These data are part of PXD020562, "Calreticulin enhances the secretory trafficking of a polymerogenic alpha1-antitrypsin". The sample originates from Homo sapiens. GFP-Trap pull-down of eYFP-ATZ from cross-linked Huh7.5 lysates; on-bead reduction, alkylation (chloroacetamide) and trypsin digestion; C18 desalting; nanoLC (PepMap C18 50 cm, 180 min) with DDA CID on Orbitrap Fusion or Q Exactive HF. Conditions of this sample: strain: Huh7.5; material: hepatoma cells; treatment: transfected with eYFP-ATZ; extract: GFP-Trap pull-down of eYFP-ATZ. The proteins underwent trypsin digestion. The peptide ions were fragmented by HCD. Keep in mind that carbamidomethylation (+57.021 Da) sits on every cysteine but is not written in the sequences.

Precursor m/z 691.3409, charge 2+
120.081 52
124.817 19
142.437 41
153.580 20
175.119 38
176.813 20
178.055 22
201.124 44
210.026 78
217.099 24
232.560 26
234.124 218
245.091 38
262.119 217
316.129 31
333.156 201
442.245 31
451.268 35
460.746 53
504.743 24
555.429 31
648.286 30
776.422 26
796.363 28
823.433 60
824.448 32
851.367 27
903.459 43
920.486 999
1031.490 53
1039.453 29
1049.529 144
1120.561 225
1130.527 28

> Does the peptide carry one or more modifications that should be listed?
No, none.

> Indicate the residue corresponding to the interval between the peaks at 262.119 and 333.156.
Measured gap 71.037 versus residue mass 71.037: a match to alanine (A).

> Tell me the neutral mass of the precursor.
The neutral mass is 1380.667 Da, from (m/z − 1.00728) × 2.

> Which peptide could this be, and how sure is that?
NFAEPGSEVYLR
Probability: 0.99
Next best: none close

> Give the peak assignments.
* 120.081 = F immonium
* 175.119 = y1
* 234.124 = a2
* 245.091 = b2-17
* 262.119 = b2
* 316.129 = b3-17
* 333.156 = b3
* 451.268 = y3
* 460.746 = y8^2+
* 823.433 = y7
* 903.459 = y8-17
* 920.486 = y8
* 1049.529 = y9
* 1120.561 = y10

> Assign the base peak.
That peak, m/z 920.486, is y8: the last 8 residues (PGSEVYLR), charge 1+.